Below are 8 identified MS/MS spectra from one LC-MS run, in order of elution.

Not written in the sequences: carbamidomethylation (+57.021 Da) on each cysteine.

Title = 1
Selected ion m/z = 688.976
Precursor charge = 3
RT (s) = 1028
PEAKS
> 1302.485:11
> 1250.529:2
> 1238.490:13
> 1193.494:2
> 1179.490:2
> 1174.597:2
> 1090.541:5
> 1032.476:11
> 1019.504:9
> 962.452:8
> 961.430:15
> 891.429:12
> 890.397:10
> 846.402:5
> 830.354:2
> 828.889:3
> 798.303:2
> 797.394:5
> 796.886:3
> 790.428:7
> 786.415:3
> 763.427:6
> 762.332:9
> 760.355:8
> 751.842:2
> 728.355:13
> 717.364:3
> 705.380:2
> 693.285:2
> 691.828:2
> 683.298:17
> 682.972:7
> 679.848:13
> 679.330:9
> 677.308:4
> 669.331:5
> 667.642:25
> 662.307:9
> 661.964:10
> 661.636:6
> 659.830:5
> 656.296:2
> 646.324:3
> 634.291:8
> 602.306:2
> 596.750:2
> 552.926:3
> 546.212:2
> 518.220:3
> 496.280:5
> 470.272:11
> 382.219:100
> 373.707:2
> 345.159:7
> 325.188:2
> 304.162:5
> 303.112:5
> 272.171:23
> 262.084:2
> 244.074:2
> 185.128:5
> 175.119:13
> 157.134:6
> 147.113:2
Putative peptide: CTFHHDM[Oxidation]ELDHRPPTR
Certainty: 99%
Formula: C86H129N29O27S2
Matched intensity: 51%
Bonds covered: 9 of 15
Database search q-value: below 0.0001
Neutral mass: 2063.906 Da
Residues whose order the peaks leave open: C1-T2, M7-E8, L9-D10, H11-R12, P13-T15
Assignments: y1+ at 175.119 | y4+ at 470.272 | y6+ at 763.427 | y6++ at 382.219 | y8++ at 496.280 | y11++ at 691.828 | y12++ at 760.355 | y13++ at 828.889 | y13+++ at 552.926 | b2+ at 262.084 | b4+ at 546.212 | b6+ at 798.303 | b10+ at 1302.485 | y6-NH3++ at 373.707 | y11-CH4SO++ at 659.830 | y12-CH4SO++ at 728.355 | y12-NH3++ at 751.842 | y13-CH4SO++ at 796.886 | b2-H2O+ at 244.074 | b10-CH4SO+ at 1238.490 | a4+ at 518.220 | precursor-CH4SO+++ at 667.642 | precursor-H2O+++ at 682.972 | precursor-NH3+++ at 683.298

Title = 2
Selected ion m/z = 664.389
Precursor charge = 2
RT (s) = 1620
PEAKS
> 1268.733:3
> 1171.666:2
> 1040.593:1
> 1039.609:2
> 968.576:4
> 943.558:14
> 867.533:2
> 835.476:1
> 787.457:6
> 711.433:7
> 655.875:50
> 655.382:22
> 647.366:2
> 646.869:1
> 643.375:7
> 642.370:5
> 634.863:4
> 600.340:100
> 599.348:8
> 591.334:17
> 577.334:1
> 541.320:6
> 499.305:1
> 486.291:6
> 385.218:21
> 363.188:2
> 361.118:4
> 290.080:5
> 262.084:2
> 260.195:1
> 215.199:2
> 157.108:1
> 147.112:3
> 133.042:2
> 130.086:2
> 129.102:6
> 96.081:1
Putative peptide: RLDRPLTLSEK
Certainty: 99%
Formula: C57H102N18O18
Matched intensity: 47%
Bonds covered: 5 of 10
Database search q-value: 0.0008
Neutral mass: 1326.763 Da
Residues whose order the peaks leave open: L2-D3, P5-L8, S9-E10
Assignments: y1+ at 147.112 | y3+ at 363.188 | y7+ at 787.457 | y8+ at 943.558 | y10+ at 1171.666 | b3+ at 385.218 | b4+ at 541.320 | b10++ at 591.334 | y1-H2O+ at 129.102 | y1-NH3+ at 130.086 | y10-H2O++ at 577.334 | b7-NH3+ at 835.476 | precursor-H2O++ at 655.382 | precursor-NH3++ at 655.875

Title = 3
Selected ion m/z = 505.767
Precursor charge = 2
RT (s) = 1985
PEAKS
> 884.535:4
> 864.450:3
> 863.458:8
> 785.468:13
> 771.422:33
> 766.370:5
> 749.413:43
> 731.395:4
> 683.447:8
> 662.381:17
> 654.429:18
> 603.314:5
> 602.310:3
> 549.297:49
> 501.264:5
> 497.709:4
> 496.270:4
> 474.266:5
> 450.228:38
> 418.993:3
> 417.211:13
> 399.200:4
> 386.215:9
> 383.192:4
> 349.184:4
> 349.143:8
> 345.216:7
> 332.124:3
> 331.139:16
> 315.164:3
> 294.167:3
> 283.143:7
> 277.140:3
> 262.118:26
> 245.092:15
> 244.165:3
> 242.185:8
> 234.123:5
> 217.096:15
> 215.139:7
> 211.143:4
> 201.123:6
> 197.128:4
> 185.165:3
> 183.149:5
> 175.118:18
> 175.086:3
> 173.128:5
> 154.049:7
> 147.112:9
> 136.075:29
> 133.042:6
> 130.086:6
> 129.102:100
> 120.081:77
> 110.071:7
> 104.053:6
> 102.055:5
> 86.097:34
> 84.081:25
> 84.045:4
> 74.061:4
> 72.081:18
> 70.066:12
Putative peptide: FNSLVTSSR
Certainty: 99%
Formula: C43H71N13O15
Matched intensity: 47%
Bonds covered: 7 of 8
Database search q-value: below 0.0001
Neutral mass: 1009.519 Da
Residues whose order the peaks leave open: none
Assignments: y1+ at 175.118 | y3+ at 349.184 | y4+ at 450.228 | y5+ at 549.297 | y6+ at 662.381 | y7+ at 749.413 | y8+ at 863.458 | b2+ at 262.118 | b2-NH3+ at 245.092 | b3-H2O+ at 331.139 | b3-NH3+ at 332.124 | a2+ at 234.123 | internal SL-CO at 173.128 | internal SL at 201.123 | internal NSL at 315.164 | imm(V) at 72.081 | imm(T) at 74.061 | imm(L/I) at 86.097 | imm(F) at 120.081

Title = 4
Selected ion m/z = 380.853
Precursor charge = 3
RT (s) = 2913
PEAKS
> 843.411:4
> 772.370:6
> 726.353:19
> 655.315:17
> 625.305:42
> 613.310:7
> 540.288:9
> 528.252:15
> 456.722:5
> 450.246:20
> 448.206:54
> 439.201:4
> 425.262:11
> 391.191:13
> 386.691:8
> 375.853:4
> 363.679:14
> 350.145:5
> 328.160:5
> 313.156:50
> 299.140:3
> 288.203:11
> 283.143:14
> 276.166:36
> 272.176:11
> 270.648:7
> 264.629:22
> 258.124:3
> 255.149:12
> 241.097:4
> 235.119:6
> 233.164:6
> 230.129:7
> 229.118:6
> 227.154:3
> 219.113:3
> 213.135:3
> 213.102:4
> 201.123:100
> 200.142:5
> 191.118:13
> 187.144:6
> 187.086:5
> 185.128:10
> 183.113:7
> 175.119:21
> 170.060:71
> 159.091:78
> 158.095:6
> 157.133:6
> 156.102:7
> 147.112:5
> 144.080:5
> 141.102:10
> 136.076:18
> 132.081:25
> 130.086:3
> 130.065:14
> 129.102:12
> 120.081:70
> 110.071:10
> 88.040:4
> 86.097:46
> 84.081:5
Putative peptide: DIWADDHLR
Certainty: 99%
Formula: C50H73N15O16
Matched intensity: 42%
Bonds covered: 7 of 8
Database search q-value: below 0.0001
Neutral mass: 1139.537 Da
Residues whose order the peaks leave open: D1-I2
Assignments: y1+ at 175.119 | y2+ at 288.203 | y3+ at 425.262 | y3++ at 213.135 | y4+ at 540.288 | y4++ at 270.648 | y5+ at 655.315 | y5++ at 328.160 | y6+ at 726.353 | y6++ at 363.679 | y7++ at 456.722 | b2+ at 229.118 | y1-NH3+ at 158.095 | y7-NH3++ at 448.206 | a1+ at 88.040 | a2+ at 201.123 | internal WA-CO at 230.129 | internal WA at 258.124 | imm(L/I) at 86.097 | imm(H) at 110.071 | imm(W) at 159.091

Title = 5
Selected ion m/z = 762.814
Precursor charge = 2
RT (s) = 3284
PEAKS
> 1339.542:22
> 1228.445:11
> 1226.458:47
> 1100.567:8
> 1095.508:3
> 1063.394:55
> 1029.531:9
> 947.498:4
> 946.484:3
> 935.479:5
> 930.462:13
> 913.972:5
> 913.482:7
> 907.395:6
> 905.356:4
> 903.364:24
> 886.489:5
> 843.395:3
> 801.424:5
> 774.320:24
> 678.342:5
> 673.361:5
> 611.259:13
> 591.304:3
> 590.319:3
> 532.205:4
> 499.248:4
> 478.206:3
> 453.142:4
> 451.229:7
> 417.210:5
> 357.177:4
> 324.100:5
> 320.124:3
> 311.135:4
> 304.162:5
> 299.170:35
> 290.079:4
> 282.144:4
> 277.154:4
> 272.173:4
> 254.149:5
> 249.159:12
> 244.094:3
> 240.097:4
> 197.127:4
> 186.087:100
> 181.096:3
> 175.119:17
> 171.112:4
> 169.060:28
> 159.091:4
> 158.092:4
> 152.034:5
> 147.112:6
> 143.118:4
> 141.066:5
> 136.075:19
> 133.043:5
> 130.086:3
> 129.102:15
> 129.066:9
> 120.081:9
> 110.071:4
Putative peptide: GQLYCEYCFER
Certainty: 99%
Formula: C66H93N17O21S2
Matched intensity: 68%
Bonds covered: 9 of 10
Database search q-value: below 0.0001
Neutral mass: 1523.613 Da
Residues whose order the peaks leave open: G1-Q2
Assignments: y1+ at 175.119 | y2+ at 304.162 | y3+ at 451.229 | y4+ at 611.259 | y5+ at 774.320 | y6+ at 903.364 | y7+ at 1063.394 | y7++ at 532.205 | y8+ at 1226.458 | y9+ at 1339.542 | b2+ at 186.087 | b3+ at 299.170 | b2-NH3+ at 169.060 | b3-NH3+ at 282.144 | a2+ at 158.092 | internal LY-CO at 249.159 | internal LY at 277.154 | internal CE at 290.079 | internal YC at 324.100 | internal YCE at 453.142 | imm(F) at 120.081 | imm(C(cam)) at 133.043 | imm(Y) at 136.075

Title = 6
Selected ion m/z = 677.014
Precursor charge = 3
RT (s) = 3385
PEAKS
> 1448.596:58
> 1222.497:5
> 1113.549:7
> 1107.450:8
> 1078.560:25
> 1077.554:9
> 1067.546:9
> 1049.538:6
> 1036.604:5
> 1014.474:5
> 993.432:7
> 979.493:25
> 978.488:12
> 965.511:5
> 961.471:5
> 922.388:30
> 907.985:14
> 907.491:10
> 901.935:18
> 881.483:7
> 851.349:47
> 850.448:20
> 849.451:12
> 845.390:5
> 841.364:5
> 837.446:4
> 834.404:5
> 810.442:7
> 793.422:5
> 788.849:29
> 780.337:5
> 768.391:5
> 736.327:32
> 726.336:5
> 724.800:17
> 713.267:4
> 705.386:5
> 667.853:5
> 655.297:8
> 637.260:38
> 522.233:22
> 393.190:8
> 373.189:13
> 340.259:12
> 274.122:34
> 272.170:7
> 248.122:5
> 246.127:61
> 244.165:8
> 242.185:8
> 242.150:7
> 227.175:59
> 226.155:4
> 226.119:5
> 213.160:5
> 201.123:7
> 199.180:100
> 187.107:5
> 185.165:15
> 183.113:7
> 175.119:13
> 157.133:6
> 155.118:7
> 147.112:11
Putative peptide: IIIIKPEDNAADVDEMSR
Certainty: 99%
Formula: C86H145N23O31S
Matched intensity: 54%
Bonds covered: 13 of 17
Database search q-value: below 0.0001
Neutral mass: 2028.020 Da
Residues whose order the peaks leave open: P6-E7, D8-N9, M16-S17
Assignments: y1+ at 175.119 | y3+ at 393.190 | y4+ at 522.233 | y5+ at 637.260 | y6+ at 736.327 | y7+ at 851.349 | y8+ at 922.388 | y9+ at 993.432 | y11+ at 1222.497 | y13+ at 1448.596 | y13++ at 724.800 | y14++ at 788.849 | y15++ at 845.390 | y16++ at 901.935 | b2+ at 227.175 | b3+ at 340.259 | b9+ at 1036.604 | y14-NH3++ at 780.337 | a2+ at 199.180 | internal KP at 226.155 | internal IK at 242.185

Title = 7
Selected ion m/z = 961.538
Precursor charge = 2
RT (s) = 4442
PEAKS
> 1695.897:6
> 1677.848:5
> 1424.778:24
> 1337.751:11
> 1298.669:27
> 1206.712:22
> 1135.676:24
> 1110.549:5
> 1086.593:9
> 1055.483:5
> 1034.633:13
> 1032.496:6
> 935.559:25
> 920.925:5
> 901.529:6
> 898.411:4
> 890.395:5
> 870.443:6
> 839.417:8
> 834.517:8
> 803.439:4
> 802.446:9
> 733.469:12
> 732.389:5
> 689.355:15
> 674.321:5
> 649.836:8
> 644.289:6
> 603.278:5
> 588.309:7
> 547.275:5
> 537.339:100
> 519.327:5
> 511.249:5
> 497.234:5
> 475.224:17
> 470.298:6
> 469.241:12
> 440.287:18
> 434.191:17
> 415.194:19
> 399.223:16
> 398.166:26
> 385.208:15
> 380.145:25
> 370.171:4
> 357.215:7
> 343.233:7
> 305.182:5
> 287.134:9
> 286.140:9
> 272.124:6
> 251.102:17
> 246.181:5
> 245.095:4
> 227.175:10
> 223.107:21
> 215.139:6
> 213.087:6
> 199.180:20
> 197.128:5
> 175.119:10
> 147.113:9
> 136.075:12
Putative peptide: IIGDVSMATVTTPVPPPVK
Certainty: 99%
Formula: C87H148N20O26S
Matched intensity: 49%
Bonds covered: 15 of 18
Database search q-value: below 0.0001
Neutral mass: 1921.061 Da
Residues whose order the peaks leave open: G3-D4, P13-V14
Assignments: y1+ at 147.113 | y2+ at 246.181 | y3+ at 343.233 | y4+ at 440.287 | y5+ at 537.339 | y7+ at 733.469 | y8+ at 834.517 | y9+ at 935.559 | y10+ at 1034.633 | y11+ at 1135.676 | y12+ at 1206.712 | y13+ at 1337.751 | y14+ at 1424.778 | y17+ at 1695.897 | b2+ at 227.175 | b4+ at 399.223 | b9-H2O+ at 870.443 | a2+ at 199.180 | internal PV at 197.128 | internal GDV at 272.124 | internal IGD at 286.140 | internal IGDV at 385.208

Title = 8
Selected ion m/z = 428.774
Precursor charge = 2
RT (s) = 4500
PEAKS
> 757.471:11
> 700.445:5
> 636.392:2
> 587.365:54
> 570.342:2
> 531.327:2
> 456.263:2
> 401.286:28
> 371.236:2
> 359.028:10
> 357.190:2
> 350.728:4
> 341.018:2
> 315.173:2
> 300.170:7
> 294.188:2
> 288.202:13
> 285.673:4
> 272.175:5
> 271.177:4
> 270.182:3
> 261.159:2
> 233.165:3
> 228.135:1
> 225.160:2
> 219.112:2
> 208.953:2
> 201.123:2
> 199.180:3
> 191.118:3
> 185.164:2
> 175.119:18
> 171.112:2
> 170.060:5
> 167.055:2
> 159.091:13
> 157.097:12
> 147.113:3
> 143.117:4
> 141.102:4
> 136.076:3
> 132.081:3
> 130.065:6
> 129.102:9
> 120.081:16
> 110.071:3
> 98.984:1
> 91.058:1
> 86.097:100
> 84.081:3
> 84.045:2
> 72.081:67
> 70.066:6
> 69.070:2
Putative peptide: VGIWLIR
Certainty: 99%
Formula: C42H69N11O8
Matched intensity: 79%
Bonds covered: 6 of 6
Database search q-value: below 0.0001
Neutral mass: 855.533 Da
Residues whose order the peaks leave open: none
Assignments: y1+ at 175.119 | y2+ at 288.202 | y3+ at 401.286 | y4+ at 587.365 | y4++ at 294.188 | y5+ at 700.445 | y5++ at 350.728 | y6+ at 757.471 | b2+ at 157.097 | b3+ at 270.182 | b4+ at 456.263 | y2-NH3+ at 271.177 | y4-NH3+ at 570.342 | y4-NH3++ at 285.673 | a2+ at 129.102 | internal GI-CO at 143.117 | internal GI at 171.112 | internal IW-CO at 272.175 | internal IW at 300.170 | internal GIW at 357.190 | imm(V) at 72.081 | imm(L/I) at 86.097 | imm(W) at 159.091

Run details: The sample was taken from Nasonia vitripennis. Digestion of the proteins employed trypsin. Spectra were acquired on Q Exactive HF.